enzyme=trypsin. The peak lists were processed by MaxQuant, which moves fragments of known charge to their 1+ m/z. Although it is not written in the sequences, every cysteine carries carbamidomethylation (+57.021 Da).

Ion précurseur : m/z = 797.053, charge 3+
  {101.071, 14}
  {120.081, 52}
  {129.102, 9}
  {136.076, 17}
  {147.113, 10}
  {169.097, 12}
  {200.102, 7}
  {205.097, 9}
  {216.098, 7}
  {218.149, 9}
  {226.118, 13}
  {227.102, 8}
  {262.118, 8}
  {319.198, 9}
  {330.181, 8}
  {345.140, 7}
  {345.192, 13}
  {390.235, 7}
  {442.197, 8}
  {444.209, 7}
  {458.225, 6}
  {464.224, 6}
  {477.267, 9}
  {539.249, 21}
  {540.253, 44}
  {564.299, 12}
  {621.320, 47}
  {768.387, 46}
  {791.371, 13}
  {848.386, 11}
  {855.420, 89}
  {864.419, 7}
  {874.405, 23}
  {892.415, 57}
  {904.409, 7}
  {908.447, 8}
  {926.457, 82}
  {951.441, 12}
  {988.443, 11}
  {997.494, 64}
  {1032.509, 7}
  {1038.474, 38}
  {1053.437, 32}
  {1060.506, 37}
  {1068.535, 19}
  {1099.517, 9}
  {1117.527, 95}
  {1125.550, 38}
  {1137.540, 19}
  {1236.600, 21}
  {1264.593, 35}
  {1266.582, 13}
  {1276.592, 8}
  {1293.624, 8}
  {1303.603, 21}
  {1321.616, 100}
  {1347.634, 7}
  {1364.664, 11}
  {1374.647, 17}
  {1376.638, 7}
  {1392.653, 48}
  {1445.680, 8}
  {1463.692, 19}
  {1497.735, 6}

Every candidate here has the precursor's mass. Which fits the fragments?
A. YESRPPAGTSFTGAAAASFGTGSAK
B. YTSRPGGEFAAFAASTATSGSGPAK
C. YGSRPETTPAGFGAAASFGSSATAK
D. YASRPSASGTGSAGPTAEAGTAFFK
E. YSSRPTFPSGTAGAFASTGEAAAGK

Choice C (YGSRPETTPAGFGAAASFGSSATAK).

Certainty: 99%
Matched peaks: 120.081 [immonium F], 129.102 [y1-H2O], 136.076 [immonium Y], 147.113 [y1], 169.097 [int. PA], 200.102 [int. GAA], 205.097 [int. GF], 218.149 [y2], 226.118 [int. PAG], 227.102 [int. PE], 262.118 [int. GFG], 319.198 [y3], 390.235 [y4], 464.224 [b4], 477.267 [y5], 564.299 [y6], 621.320 [y7], 768.387 [y8], 791.371 [b7], 855.420 [y9], 864.419 [a8], 874.405 [b8-H2O], 892.415 [b8], 908.447 [y10-H2O], 926.457 [y10], 997.494 [y11], 1032.509 [y22-H2O^2], 1060.506 [b10], 1068.535 [y12], 1099.517 [b11-H2O], 1117.527 [b11], 1125.550 [y13], 1236.600 [a12], 1264.593 [b12], 1293.624 [a13], 1303.603 [b13-H2O], 1321.616 [b13], 1364.664 [a14], 1374.647 [b14-H2O], 1392.653 [b14], 1445.680 [b15-H2O], 1463.692 [b15], 1497.735 [y17]